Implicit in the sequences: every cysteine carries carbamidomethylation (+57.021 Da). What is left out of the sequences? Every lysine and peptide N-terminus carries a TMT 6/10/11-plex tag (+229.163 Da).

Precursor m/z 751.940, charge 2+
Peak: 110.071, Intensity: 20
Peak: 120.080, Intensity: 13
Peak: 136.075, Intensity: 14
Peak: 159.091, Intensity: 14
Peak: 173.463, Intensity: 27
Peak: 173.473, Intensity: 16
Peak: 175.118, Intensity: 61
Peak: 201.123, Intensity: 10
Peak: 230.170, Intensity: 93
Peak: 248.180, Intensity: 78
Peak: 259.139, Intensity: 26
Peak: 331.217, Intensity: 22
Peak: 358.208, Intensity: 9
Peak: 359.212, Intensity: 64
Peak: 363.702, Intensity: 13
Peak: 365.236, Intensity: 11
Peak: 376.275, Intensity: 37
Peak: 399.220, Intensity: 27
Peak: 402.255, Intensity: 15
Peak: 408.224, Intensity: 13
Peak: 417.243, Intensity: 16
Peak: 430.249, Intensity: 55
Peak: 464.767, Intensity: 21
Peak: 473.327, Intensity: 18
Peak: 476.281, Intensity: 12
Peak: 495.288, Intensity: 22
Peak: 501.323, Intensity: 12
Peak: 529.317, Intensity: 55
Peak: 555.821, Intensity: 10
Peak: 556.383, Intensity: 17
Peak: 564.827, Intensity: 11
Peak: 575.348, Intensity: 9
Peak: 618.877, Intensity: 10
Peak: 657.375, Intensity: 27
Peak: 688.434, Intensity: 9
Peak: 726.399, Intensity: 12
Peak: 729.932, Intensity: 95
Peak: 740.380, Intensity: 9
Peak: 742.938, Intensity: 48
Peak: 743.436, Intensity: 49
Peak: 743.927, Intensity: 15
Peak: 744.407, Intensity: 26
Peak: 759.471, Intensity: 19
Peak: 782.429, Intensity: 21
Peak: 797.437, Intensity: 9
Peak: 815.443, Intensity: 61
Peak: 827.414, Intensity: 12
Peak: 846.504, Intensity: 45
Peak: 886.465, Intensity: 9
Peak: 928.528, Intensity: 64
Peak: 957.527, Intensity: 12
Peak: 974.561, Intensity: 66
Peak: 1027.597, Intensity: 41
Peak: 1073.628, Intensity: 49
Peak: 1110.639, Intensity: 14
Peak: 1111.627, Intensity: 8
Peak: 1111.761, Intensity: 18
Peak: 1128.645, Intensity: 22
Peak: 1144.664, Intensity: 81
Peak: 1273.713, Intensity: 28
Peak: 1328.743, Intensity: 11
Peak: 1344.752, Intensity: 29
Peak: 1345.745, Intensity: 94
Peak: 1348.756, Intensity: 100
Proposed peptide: EAVQSALVTVTR, 0.99
Share of listed intensity explained: 56% | Bonds covered: 10 of 11 | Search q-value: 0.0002 | Organism: Chaetomium thermophilum | Observed mass: 1501.865 Da | Order not fixed by the main ion series: V10-T11
Assigned peaks: 175.12 y1, 201.12 internal-VT, 230.17 intact tag, 259.14 y2-NH3, 331.22 a1, 358.21 y3-NH3, 359.21 b1, 402.26 a2, 430.25 b2, 476.28 y4, 501.32 a3, 529.32 b3, 575.35 y5, 657.38 b4, 688.43 y6, 726.40 b5-H2O, 742.94 precursor-H2O(2+), 743.44 precursor-H2O(2+) isotope, 744.41 b5, 759.47 y7, 797.44 b6-H2O, 815.44 b6, 846.50 y8, 928.53 b7, 957.53 y9-NH3, 974.56 y9, 1027.60 b8, 1073.63 y10, 1110.64 b9-H2O, 1128.65 b9, 1144.66 y11

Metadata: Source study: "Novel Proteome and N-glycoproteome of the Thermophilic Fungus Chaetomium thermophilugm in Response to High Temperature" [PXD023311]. organism=Thermochaetoides thermophila. Experimental condition: strain: CGMCC 3.17990; material: mycelium; medium: CCM medium; time: 3 days growth; temperature: 30, 50 and 55 °C mixed in one TMT set; fraction: 14. Enzyme used for proteolysis: trypsin. Peptides were fragmented with HCD and the spectra were recorded on Q Exactive Plus.